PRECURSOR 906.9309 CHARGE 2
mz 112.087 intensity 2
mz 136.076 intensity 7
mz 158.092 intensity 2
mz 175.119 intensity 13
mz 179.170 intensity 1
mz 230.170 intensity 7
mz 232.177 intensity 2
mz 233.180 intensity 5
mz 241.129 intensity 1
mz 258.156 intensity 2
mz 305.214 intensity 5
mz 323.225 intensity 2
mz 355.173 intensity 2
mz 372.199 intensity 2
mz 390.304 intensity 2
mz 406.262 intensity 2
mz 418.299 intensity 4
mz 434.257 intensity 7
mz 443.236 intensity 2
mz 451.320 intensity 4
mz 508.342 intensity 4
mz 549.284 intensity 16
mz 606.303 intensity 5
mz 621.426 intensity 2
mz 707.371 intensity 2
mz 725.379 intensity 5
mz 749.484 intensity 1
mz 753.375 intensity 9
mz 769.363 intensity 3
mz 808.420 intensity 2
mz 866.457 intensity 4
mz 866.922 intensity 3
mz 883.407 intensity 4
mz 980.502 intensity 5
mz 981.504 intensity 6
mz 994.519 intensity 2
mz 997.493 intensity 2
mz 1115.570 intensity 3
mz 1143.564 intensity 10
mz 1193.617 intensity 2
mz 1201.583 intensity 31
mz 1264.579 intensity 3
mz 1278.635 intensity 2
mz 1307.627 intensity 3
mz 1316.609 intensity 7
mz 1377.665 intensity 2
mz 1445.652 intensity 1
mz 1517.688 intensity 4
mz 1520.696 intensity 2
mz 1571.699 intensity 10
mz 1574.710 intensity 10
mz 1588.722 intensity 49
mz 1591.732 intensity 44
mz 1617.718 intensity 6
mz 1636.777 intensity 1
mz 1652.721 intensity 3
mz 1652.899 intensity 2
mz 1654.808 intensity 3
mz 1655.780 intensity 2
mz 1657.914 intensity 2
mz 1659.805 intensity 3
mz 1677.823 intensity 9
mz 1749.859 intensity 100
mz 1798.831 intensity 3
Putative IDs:
- [TMTpro]-EDGFLNYYANM[Oxidation]R: 0.99
Modified residues: a TMTpro tag on the N-terminus and oxidation on M11; Molecular formula: C74[13C]7H118N18[15N]2O25S; Calculated mass: 1811.8473 Da; Explained intensity: 25%; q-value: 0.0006; Protein: NADH dehydrogenase [ubiquinone] 1 alpha subcomplex subunit 9, mitochondrial (NDUFA9, A0A9F5J0N8); Position in protein: 208-219; Precursor neutral mass: 1811.847 Da; Residues whose order the peaks leave open: Y8-A9, N10-M11
Identified fragments: 549.284 [b2], 175.119 [y1], 1143.564 [b7], 753.375 [b4], 136.076 [immonium Y], 434.257 [b1], 981.504 [b6 M+1], 305.214 [intact tag], 606.303 [b3], 980.502 [b6], 725.379 [a4], 866.457 [b5], 883.407 [y7-CH4SO], 1115.570 [a7], 769.363 [y6-CH4SO], 1264.579 [y10], 158.092 [y1-NH3], 406.262 [a1], 1377.665 [b9], 443.236 [y4-CH4SO], 112.087 [immonium R-NH3], 372.199 [y3-CH4SO], 258.156 [y2-CH4SO]

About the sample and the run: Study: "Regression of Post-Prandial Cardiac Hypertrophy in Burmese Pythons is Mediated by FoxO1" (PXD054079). This one is from Python bivittatus. The sample: material: heart ventricle tissue; mixed: pooled feeding timepoints (TMT multiplex). The proteins were cleaved with trypsin. The instrument was Q Exactive HF-X. Note that fragments of known charge are reported as if singly charged.